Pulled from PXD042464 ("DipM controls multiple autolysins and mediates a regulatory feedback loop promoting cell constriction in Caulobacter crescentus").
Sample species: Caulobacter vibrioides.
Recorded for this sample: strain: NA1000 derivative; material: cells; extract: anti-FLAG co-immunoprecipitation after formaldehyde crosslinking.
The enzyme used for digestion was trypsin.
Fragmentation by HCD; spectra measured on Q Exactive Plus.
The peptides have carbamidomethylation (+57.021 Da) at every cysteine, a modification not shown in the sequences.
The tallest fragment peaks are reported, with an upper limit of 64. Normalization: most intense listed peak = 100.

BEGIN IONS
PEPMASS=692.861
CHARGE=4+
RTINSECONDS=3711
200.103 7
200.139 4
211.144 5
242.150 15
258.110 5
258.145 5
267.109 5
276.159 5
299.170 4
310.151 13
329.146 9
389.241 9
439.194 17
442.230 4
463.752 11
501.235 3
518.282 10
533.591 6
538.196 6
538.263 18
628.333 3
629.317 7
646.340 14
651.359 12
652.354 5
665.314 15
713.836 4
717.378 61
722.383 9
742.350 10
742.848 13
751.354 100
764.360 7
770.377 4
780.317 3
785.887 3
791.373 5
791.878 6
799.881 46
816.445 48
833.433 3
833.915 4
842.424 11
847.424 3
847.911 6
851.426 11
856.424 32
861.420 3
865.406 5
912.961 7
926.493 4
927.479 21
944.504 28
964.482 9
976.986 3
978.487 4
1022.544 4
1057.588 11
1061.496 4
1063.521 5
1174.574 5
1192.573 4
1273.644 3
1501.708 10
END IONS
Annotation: 200.103: int(AQ), 211.144: int(PL), 242.150: int(LQ), 258.110: int(QE), 258.145: y2-H2O, 267.109: int(HE), 299.170: int(QVA), 310.151: b3, 329.146: int(AQE), 389.241: y3, 439.194: b4, 442.230: int(AQEL), 463.752: y8-H2O++, 501.235: b14+++, 518.282: y4, 533.591: b15+++, 538.263: b5, 628.333: y5-H2O, 629.317: y5-NH3, 646.340: y5, 717.378: y6, 722.383: b7, 742.350: b14-H2O++, 742.848: b14-NH3++, 751.354: b14++, 791.373: b15-NH3++, 791.878: b15-NH3++ isotope, 799.881: b15++, 816.445: y7, 847.424: b16-H2O++, 847.911: b16-NH3++, 851.426: b8, 856.424: b16++, 912.961: b17++, 926.493: y8-H2O, 927.479: y8-NH3, 944.504: y8, 976.986: b18++, 1057.588: y9, 1501.708: b14
Candidates:
1) TAHEVLAELGHNNDPLLQVAQELEK 99%
Elemental formula: C120H194N34O41; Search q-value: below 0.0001; From protein: Citrate synthase (CCNA_01983, A0A0H3C985); Position in protein: 319-343